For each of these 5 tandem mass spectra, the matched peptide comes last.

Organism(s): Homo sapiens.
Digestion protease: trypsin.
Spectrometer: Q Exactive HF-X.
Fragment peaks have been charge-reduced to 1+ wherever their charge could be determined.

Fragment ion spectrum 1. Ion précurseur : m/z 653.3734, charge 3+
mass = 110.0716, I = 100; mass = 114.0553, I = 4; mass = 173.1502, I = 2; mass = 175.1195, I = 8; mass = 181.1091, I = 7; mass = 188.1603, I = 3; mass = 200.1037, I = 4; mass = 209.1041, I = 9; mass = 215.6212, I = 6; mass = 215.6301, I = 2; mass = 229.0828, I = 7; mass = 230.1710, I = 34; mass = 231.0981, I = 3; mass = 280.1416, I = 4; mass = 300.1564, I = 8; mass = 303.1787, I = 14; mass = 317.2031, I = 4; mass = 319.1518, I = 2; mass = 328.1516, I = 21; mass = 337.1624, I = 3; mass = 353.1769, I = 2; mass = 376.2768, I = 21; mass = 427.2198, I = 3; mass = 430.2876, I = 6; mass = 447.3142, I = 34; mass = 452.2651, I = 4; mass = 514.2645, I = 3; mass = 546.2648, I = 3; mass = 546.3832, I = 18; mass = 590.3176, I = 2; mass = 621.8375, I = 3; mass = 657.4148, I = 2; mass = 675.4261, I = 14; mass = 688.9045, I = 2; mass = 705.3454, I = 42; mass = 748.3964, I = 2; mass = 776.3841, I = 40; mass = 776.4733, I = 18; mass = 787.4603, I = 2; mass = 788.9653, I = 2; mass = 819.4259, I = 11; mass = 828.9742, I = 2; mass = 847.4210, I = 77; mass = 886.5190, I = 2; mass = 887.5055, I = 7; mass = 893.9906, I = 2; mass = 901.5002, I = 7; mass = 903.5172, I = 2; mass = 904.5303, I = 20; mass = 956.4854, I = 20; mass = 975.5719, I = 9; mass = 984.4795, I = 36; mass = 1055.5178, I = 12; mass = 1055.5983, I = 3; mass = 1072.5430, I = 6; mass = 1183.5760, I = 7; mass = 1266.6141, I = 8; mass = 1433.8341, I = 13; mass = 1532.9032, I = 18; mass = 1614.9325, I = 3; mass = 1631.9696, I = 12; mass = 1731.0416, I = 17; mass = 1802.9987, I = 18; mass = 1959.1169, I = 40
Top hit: [+42.0106]-ADVVVGK[+229.1629]DK[+229.1629]GGEQR
Estimated confidence: 90%
Annotation:
mass = 110.0716, I = 100, assignment = unassigned; mass = 114.0553, I = 4, assignment = b1; mass = 173.1502, I = 2, assignment = unassigned; mass = 175.1195, I = 8, assignment = y1; mass = 181.1091, I = 7, assignment = unassigned; mass = 188.1603, I = 3, assignment = unassigned; mass = 200.1037, I = 4, assignment = unassigned; mass = 209.1041, I = 9, assignment = unassigned; mass = 215.6212, I = 6, assignment = unassigned; mass = 215.6301, I = 2, assignment = unassigned; mass = 229.0828, I = 7, assignment = b2; mass = 230.1710, I = 34, assignment = cleaved tag; mass = 231.0981, I = 3, assignment = unassigned; mass = 280.1416, I = 4, assignment = unassigned; mass = 300.1564, I = 8, assignment = a3; mass = 303.1787, I = 14, assignment = y2; mass = 317.2031, I = 4, assignment = unassigned; mass = 319.1518, I = 2, assignment = unassigned; mass = 328.1516, I = 21, assignment = b3; mass = 337.1624, I = 3, assignment = unassigned; mass = 353.1769, I = 2, assignment = unassigned; mass = 376.2768, I = 21, assignment = unassigned; mass = 427.2198, I = 3, assignment = b4; mass = 430.2876, I = 6, assignment = unassigned; mass = 447.3142, I = 34, assignment = unassigned; mass = 452.2651, I = 4, assignment = y6++; mass = 514.2645, I = 3, assignment = unassigned; mass = 546.2648, I = 3, assignment = y5; mass = 546.3832, I = 18, assignment = unassigned; mass = 590.3176, I = 2, assignment = unassigned; mass = 621.8375, I = 3, assignment = unassigned; mass = 657.4148, I = 2, assignment = unassigned; mass = 675.4261, I = 14, assignment = unassigned; mass = 688.9045, I = 2, assignment = unassigned; mass = 705.3454, I = 42, assignment = unassigned; mass = 748.3964, I = 2, assignment = unassigned; mass = 776.3841, I = 40, assignment = unassigned; mass = 776.4733, I = 18, assignment = unassigned; mass = 787.4603, I = 2, assignment = unassigned; mass = 788.9653, I = 2, assignment = unassigned; mass = 819.4259, I = 11, assignment = unassigned; mass = 828.9742, I = 2, assignment = unassigned; mass = 847.4210, I = 77, assignment = unassigned; mass = 886.5190, I = 2, assignment = unassigned; mass = 887.5055, I = 7, assignment = unassigned; mass = 893.9906, I = 2, assignment = unassigned; mass = 901.5002, I = 7, assignment = unassigned; mass = 903.5172, I = 2, assignment = y6; mass = 904.5303, I = 20, assignment = unassigned; mass = 956.4854, I = 20, assignment = unassigned; mass = 975.5719, I = 9, assignment = unassigned; mass = 984.4795, I = 36, assignment = unassigned; mass = 1055.5178, I = 12, assignment = unassigned; mass = 1055.5983, I = 3, assignment = b8; mass = 1072.5430, I = 6, assignment = unassigned; mass = 1183.5760, I = 7, assignment = unassigned; mass = 1266.6141, I = 8, assignment = unassigned; mass = 1433.8341, I = 13, assignment = unassigned; mass = 1532.9032, I = 18, assignment = unassigned; mass = 1614.9325, I = 3, assignment = unassigned; mass = 1631.9696, I = 12, assignment = unassigned; mass = 1731.0416, I = 17, assignment = unassigned; mass = 1802.9987, I = 18, assignment = unassigned; mass = 1959.1169, I = 40, assignment = unassigned

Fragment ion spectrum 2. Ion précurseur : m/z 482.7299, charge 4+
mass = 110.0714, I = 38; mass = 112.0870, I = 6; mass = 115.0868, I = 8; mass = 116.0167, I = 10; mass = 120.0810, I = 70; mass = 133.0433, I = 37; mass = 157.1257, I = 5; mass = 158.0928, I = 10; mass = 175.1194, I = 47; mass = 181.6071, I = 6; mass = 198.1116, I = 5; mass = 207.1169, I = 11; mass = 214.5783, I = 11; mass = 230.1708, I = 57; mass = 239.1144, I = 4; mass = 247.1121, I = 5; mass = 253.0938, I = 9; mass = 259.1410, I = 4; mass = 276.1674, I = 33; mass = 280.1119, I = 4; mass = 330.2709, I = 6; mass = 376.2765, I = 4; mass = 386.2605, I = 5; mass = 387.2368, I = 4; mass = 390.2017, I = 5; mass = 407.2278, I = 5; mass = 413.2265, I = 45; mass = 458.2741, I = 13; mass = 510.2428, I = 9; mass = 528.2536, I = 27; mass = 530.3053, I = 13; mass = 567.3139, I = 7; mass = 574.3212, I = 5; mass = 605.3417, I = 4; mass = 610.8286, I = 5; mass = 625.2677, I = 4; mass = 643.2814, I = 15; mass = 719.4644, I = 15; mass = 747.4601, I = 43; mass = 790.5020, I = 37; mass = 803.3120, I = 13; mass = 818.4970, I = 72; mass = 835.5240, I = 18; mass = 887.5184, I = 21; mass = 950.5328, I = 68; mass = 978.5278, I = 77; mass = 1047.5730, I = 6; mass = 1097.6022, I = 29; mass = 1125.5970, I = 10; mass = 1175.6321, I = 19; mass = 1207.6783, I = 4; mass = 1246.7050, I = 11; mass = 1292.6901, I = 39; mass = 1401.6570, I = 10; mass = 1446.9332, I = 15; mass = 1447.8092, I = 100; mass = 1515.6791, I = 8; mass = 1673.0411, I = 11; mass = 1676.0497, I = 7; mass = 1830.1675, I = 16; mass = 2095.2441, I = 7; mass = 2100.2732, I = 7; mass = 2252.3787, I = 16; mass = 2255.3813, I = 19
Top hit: [+229.1629]-C[+57.0215]K[+229.1629]AC[+57.0215]FC[+57.0215]DDHTR
Estimated confidence: 99%
Annotation:
mass = 110.0714, I = 38, assignment = imm. H; mass = 112.0870, I = 6, assignment = imm. R-NH3; mass = 115.0868, I = 8, assignment = unassigned; mass = 116.0167, I = 10, assignment = unassigned; mass = 120.0810, I = 70, assignment = imm. F; mass = 133.0433, I = 37, assignment = imm. C(cam); mass = 157.1257, I = 5, assignment = unassigned; mass = 158.0928, I = 10, assignment = y1-NH3; mass = 175.1194, I = 47, assignment = y1; mass = 181.6071, I = 6, assignment = unassigned; mass = 198.1116, I = 5, assignment = y3-H2O++; mass = 207.1169, I = 11, assignment = y3++; mass = 214.5783, I = 11, assignment = unassigned; mass = 230.1708, I = 57, assignment = cleaved tag; mass = 239.1144, I = 4, assignment = internal HT; mass = 247.1121, I = 5, assignment = unassigned; mass = 253.0938, I = 9, assignment = internal DH; mass = 259.1410, I = 4, assignment = y2-NH3; mass = 276.1674, I = 33, assignment = y2; mass = 280.1119, I = 4, assignment = unassigned; mass = 330.2709, I = 6, assignment = unassigned; mass = 376.2765, I = 4, assignment = unassigned; mass = 386.2605, I = 5, assignment = unassigned; mass = 387.2368, I = 4, assignment = unassigned; mass = 390.2017, I = 5, assignment = b1; mass = 407.2278, I = 5, assignment = unassigned; mass = 413.2265, I = 45, assignment = y3; mass = 458.2741, I = 13, assignment = unassigned; mass = 510.2428, I = 9, assignment = y4-H2O; mass = 528.2536, I = 27, assignment = y4; mass = 530.3053, I = 13, assignment = unassigned; mass = 567.3139, I = 7, assignment = unassigned; mass = 574.3212, I = 5, assignment = unassigned; mass = 605.3417, I = 4, assignment = unassigned; mass = 610.8286, I = 5, assignment = unassigned; mass = 625.2677, I = 4, assignment = y5-H2O; mass = 643.2814, I = 15, assignment = y5; mass = 719.4644, I = 15, assignment = a2; mass = 747.4601, I = 43, assignment = b2; mass = 790.5020, I = 37, assignment = a3; mass = 803.3120, I = 13, assignment = y6; mass = 818.4970, I = 72, assignment = b3; mass = 835.5240, I = 18, assignment = unassigned; mass = 887.5184, I = 21, assignment = unassigned; mass = 950.5328, I = 68, assignment = a4; mass = 978.5278, I = 77, assignment = b4; mass = 1047.5730, I = 6, assignment = unassigned; mass = 1097.6022, I = 29, assignment = a5; mass = 1125.5970, I = 10, assignment = b5; mass = 1175.6321, I = 19, assignment = unassigned; mass = 1207.6783, I = 4, assignment = unassigned; mass = 1246.7050, I = 11, assignment = unassigned; mass = 1292.6901, I = 39, assignment = unassigned; mass = 1401.6570, I = 10, assignment = unassigned; mass = 1446.9332, I = 15, assignment = unassigned; mass = 1447.8092, I = 100, assignment = unassigned; mass = 1515.6791, I = 8, assignment = b8; mass = 1673.0411, I = 11, assignment = unassigned; mass = 1676.0497, I = 7, assignment = unassigned; mass = 1830.1675, I = 16, assignment = unassigned; mass = 2095.2441, I = 7, assignment = unassigned; mass = 2100.2732, I = 7, assignment = unassigned; mass = 2252.3787, I = 16, assignment = unassigned; mass = 2255.3813, I = 19, assignment = unassigned

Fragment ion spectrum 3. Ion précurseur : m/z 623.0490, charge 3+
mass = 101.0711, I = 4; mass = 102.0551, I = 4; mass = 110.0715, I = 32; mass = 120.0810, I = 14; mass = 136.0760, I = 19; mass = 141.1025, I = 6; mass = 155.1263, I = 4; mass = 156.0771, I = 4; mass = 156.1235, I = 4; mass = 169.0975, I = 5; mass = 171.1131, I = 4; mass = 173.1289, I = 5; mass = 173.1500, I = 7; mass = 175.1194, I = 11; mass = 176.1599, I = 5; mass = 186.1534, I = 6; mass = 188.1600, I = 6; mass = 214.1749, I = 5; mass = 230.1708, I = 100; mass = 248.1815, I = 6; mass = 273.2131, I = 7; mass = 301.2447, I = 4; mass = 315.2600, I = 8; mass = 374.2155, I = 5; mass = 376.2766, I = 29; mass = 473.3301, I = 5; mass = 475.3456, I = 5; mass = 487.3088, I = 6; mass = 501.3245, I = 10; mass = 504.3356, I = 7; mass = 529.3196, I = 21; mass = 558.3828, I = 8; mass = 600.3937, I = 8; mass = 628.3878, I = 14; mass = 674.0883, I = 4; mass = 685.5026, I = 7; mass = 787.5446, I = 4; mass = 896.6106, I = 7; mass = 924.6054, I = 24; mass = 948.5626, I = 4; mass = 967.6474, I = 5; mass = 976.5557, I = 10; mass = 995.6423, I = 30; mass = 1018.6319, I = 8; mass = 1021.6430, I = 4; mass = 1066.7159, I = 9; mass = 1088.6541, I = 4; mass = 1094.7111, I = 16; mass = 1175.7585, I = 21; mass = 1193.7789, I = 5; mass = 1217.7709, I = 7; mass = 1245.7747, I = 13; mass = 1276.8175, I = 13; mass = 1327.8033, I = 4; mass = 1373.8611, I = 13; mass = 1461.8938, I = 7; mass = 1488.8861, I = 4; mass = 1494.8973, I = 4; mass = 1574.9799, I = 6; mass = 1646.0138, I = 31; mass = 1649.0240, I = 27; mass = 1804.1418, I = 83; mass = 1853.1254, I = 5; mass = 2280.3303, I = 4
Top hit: [+229.1629]-LGEVPYK[+229.1629]M[+15.9949]VK[+229.1629]
Estimated confidence: 99%
Annotation:
mass = 101.0711, I = 4, assignment = unassigned; mass = 102.0551, I = 4, assignment = imm. E; mass = 110.0715, I = 32, assignment = unassigned; mass = 120.0810, I = 14, assignment = unassigned; mass = 136.0760, I = 19, assignment = imm. Y; mass = 141.1025, I = 6, assignment = unassigned; mass = 155.1263, I = 4, assignment = unassigned; mass = 156.0771, I = 4, assignment = unassigned; mass = 156.1235, I = 4, assignment = unassigned; mass = 169.0975, I = 5, assignment = unassigned; mass = 171.1131, I = 4, assignment = unassigned; mass = 173.1289, I = 5, assignment = unassigned; mass = 173.1500, I = 7, assignment = unassigned; mass = 175.1194, I = 11, assignment = unassigned; mass = 176.1599, I = 5, assignment = unassigned; mass = 186.1534, I = 6, assignment = unassigned; mass = 188.1600, I = 6, assignment = unassigned; mass = 214.1749, I = 5, assignment = unassigned; mass = 230.1708, I = 100, assignment = cleaved tag; mass = 248.1815, I = 6, assignment = unassigned; mass = 273.2131, I = 7, assignment = unassigned; mass = 301.2447, I = 4, assignment = unassigned; mass = 315.2600, I = 8, assignment = a1; mass = 374.2155, I = 5, assignment = unassigned; mass = 376.2766, I = 29, assignment = y1; mass = 473.3301, I = 5, assignment = unassigned; mass = 475.3456, I = 5, assignment = y2; mass = 487.3088, I = 6, assignment = unassigned; mass = 501.3245, I = 10, assignment = a3; mass = 504.3356, I = 7, assignment = unassigned; mass = 529.3196, I = 21, assignment = b3; mass = 558.3828, I = 8, assignment = y3-CH4SO; mass = 600.3937, I = 8, assignment = a4; mass = 628.3878, I = 14, assignment = b4; mass = 674.0883, I = 4, assignment = unassigned; mass = 685.5026, I = 7, assignment = unassigned; mass = 787.5446, I = 4, assignment = unassigned; mass = 896.6106, I = 7, assignment = unassigned; mass = 924.6054, I = 24, assignment = unassigned; mass = 948.5626, I = 4, assignment = unassigned; mass = 967.6474, I = 5, assignment = unassigned; mass = 976.5557, I = 10, assignment = unassigned; mass = 995.6423, I = 30, assignment = unassigned; mass = 1018.6319, I = 8, assignment = unassigned; mass = 1021.6430, I = 4, assignment = unassigned; mass = 1066.7159, I = 9, assignment = unassigned; mass = 1088.6541, I = 4, assignment = unassigned; mass = 1094.7111, I = 16, assignment = unassigned; mass = 1175.7585, I = 21, assignment = y6-CH4SO; mass = 1193.7789, I = 5, assignment = unassigned; mass = 1217.7709, I = 7, assignment = a7; mass = 1245.7747, I = 13, assignment = b7; mass = 1276.8175, I = 13, assignment = unassigned; mass = 1327.8033, I = 4, assignment = unassigned; mass = 1373.8611, I = 13, assignment = unassigned; mass = 1461.8938, I = 7, assignment = unassigned; mass = 1488.8861, I = 4, assignment = unassigned; mass = 1494.8973, I = 4, assignment = unassigned; mass = 1574.9799, I = 6, assignment = unassigned; mass = 1646.0138, I = 31, assignment = unassigned; mass = 1649.0240, I = 27, assignment = unassigned; mass = 1804.1418, I = 83, assignment = unassigned; mass = 1853.1254, I = 5, assignment = unassigned; mass = 2280.3303, I = 4, assignment = unassigned

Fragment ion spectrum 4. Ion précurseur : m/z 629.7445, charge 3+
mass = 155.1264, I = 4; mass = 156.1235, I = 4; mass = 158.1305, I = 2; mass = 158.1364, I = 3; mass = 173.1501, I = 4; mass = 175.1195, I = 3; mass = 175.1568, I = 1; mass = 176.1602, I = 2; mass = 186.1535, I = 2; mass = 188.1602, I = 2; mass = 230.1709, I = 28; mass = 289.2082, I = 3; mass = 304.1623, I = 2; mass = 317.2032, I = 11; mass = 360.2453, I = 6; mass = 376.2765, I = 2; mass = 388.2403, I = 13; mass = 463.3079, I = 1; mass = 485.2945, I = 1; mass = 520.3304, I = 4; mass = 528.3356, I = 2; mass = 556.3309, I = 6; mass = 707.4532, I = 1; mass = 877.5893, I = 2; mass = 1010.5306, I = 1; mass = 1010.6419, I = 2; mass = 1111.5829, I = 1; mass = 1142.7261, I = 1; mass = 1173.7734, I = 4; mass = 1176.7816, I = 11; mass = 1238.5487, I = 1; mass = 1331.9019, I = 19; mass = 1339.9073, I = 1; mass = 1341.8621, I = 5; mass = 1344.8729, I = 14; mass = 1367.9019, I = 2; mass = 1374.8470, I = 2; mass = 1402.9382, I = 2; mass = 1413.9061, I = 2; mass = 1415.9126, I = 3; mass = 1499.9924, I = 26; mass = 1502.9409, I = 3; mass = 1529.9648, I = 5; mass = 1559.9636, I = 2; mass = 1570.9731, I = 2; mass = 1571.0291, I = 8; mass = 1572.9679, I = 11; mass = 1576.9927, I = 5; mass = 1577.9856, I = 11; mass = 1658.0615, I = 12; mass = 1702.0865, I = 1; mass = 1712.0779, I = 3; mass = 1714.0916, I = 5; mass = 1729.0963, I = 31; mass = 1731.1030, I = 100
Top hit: [+229.1629]-SAPAPK[+229.1629]K[+229.1629]GSK[+229.1629]
Estimated confidence: 99%
Annotation:
mass = 155.1264, I = 4, assignment = unassigned; mass = 156.1235, I = 4, assignment = unassigned; mass = 158.1305, I = 2, assignment = unassigned; mass = 158.1364, I = 3, assignment = unassigned; mass = 173.1501, I = 4, assignment = unassigned; mass = 175.1195, I = 3, assignment = unassigned; mass = 175.1568, I = 1, assignment = unassigned; mass = 176.1602, I = 2, assignment = unassigned; mass = 186.1535, I = 2, assignment = unassigned; mass = 188.1602, I = 2, assignment = unassigned; mass = 230.1709, I = 28, assignment = cleaved tag; mass = 289.2082, I = 3, assignment = a1; mass = 304.1623, I = 2, assignment = unassigned; mass = 317.2032, I = 11, assignment = b1; mass = 360.2453, I = 6, assignment = a2; mass = 376.2765, I = 2, assignment = y1; mass = 388.2403, I = 13, assignment = b2; mass = 463.3079, I = 1, assignment = y2; mass = 485.2945, I = 1, assignment = b3; mass = 520.3304, I = 4, assignment = y3; mass = 528.3356, I = 2, assignment = a4; mass = 556.3309, I = 6, assignment = b4; mass = 707.4532, I = 1, assignment = unassigned; mass = 877.5893, I = 2, assignment = y4; mass = 1010.5306, I = 1, assignment = unassigned; mass = 1010.6419, I = 2, assignment = b6; mass = 1111.5829, I = 1, assignment = unassigned; mass = 1142.7261, I = 1, assignment = unassigned; mass = 1173.7734, I = 4, assignment = unassigned; mass = 1176.7816, I = 11, assignment = unassigned; mass = 1238.5487, I = 1, assignment = unassigned; mass = 1331.9019, I = 19, assignment = y6; mass = 1339.9073, I = 1, assignment = a7; mass = 1341.8621, I = 5, assignment = unassigned; mass = 1344.8729, I = 14, assignment = unassigned; mass = 1367.9019, I = 2, assignment = b7; mass = 1374.8470, I = 2, assignment = unassigned; mass = 1402.9382, I = 2, assignment = y7; mass = 1413.9061, I = 2, assignment = unassigned; mass = 1415.9126, I = 3, assignment = unassigned; mass = 1499.9924, I = 26, assignment = y8; mass = 1502.9409, I = 3, assignment = unassigned; mass = 1529.9648, I = 5, assignment = unassigned; mass = 1559.9636, I = 2, assignment = unassigned; mass = 1570.9731, I = 2, assignment = unassigned; mass = 1571.0291, I = 8, assignment = y9; mass = 1572.9679, I = 11, assignment = unassigned; mass = 1576.9927, I = 5, assignment = unassigned; mass = 1577.9856, I = 11, assignment = unassigned; mass = 1658.0615, I = 12, assignment = unassigned; mass = 1702.0865, I = 1, assignment = unassigned; mass = 1712.0779, I = 3, assignment = unassigned; mass = 1714.0916, I = 5, assignment = unassigned; mass = 1729.0963, I = 31, assignment = unassigned; mass = 1731.1030, I = 100, assignment = unassigned

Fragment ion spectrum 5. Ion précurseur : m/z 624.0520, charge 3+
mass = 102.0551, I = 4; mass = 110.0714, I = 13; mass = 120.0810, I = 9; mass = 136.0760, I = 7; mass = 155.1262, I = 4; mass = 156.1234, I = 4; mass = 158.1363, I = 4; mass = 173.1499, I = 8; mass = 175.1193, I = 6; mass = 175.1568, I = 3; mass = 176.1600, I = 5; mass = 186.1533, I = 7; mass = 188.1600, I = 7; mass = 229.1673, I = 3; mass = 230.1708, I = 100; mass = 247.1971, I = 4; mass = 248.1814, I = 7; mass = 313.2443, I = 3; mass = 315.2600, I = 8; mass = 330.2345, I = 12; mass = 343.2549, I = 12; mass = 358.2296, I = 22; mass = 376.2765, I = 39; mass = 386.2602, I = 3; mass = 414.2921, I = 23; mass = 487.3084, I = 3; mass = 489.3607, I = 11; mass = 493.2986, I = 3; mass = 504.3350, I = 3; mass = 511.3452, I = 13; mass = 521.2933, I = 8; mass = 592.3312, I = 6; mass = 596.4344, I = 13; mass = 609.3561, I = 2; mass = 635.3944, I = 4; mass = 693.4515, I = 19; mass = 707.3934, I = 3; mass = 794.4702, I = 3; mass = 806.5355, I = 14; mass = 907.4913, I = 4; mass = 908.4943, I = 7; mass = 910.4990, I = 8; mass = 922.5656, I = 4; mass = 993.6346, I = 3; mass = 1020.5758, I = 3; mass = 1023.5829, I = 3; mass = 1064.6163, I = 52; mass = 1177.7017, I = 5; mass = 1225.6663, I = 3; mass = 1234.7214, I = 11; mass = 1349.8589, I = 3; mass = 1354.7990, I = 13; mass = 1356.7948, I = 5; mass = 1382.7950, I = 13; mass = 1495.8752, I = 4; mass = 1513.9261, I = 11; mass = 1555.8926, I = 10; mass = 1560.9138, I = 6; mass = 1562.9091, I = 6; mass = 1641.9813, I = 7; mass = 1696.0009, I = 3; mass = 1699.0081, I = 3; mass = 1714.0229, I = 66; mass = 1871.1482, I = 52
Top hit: [+229.1629]-QYAK[+229.1629]DIGFIK[+229.1629]
Estimated confidence: 99%
Annotation:
mass = 102.0551, I = 4, assignment = unassigned; mass = 110.0714, I = 13, assignment = unassigned; mass = 120.0810, I = 9, assignment = imm. F; mass = 136.0760, I = 7, assignment = imm. Y; mass = 155.1262, I = 4, assignment = unassigned; mass = 156.1234, I = 4, assignment = unassigned; mass = 158.1363, I = 4, assignment = unassigned; mass = 173.1499, I = 8, assignment = unassigned; mass = 175.1193, I = 6, assignment = unassigned; mass = 175.1568, I = 3, assignment = unassigned; mass = 176.1600, I = 5, assignment = unassigned; mass = 186.1533, I = 7, assignment = unassigned; mass = 188.1600, I = 7, assignment = unassigned; mass = 229.1673, I = 3, assignment = unassigned; mass = 230.1708, I = 100, assignment = cleaved tag; mass = 247.1971, I = 4, assignment = unassigned; mass = 248.1814, I = 7, assignment = unassigned; mass = 313.2443, I = 3, assignment = unassigned; mass = 315.2600, I = 8, assignment = unassigned; mass = 330.2345, I = 12, assignment = a1; mass = 343.2549, I = 12, assignment = unassigned; mass = 358.2296, I = 22, assignment = b1; mass = 376.2765, I = 39, assignment = y1; mass = 386.2602, I = 3, assignment = unassigned; mass = 414.2921, I = 23, assignment = unassigned; mass = 487.3084, I = 3, assignment = unassigned; mass = 489.3607, I = 11, assignment = y2; mass = 493.2986, I = 3, assignment = a2; mass = 504.3350, I = 3, assignment = unassigned; mass = 511.3452, I = 13, assignment = unassigned; mass = 521.2933, I = 8, assignment = b2; mass = 592.3312, I = 6, assignment = b3; mass = 596.4344, I = 13, assignment = unassigned; mass = 609.3561, I = 2, assignment = b7-NH3++; mass = 635.3944, I = 4, assignment = unassigned; mass = 693.4515, I = 19, assignment = y4; mass = 707.3934, I = 3, assignment = internal YAK[+229.1629]D; mass = 794.4702, I = 3, assignment = unassigned; mass = 806.5355, I = 14, assignment = y5; mass = 907.4913, I = 4, assignment = unassigned; mass = 908.4943, I = 7, assignment = unassigned; mass = 910.4990, I = 8, assignment = unassigned; mass = 922.5656, I = 4, assignment = unassigned; mass = 993.6346, I = 3, assignment = unassigned; mass = 1020.5758, I = 3, assignment = unassigned; mass = 1023.5829, I = 3, assignment = unassigned; mass = 1064.6163, I = 52, assignment = b5; mass = 1177.7017, I = 5, assignment = b6; mass = 1225.6663, I = 3, assignment = unassigned; mass = 1234.7214, I = 11, assignment = b7; mass = 1349.8589, I = 3, assignment = y8; mass = 1354.7990, I = 13, assignment = unassigned; mass = 1356.7948, I = 5, assignment = unassigned; mass = 1382.7950, I = 13, assignment = unassigned; mass = 1495.8752, I = 4, assignment = unassigned; mass = 1513.9261, I = 11, assignment = unassigned; mass = 1555.8926, I = 10, assignment = unassigned; mass = 1560.9138, I = 6, assignment = unassigned; mass = 1562.9091, I = 6, assignment = unassigned; mass = 1641.9813, I = 7, assignment = unassigned; mass = 1696.0009, I = 3, assignment = unassigned; mass = 1699.0081, I = 3, assignment = unassigned; mass = 1714.0229, I = 66, assignment = unassigned; mass = 1871.1482, I = 52, assignment = unassigned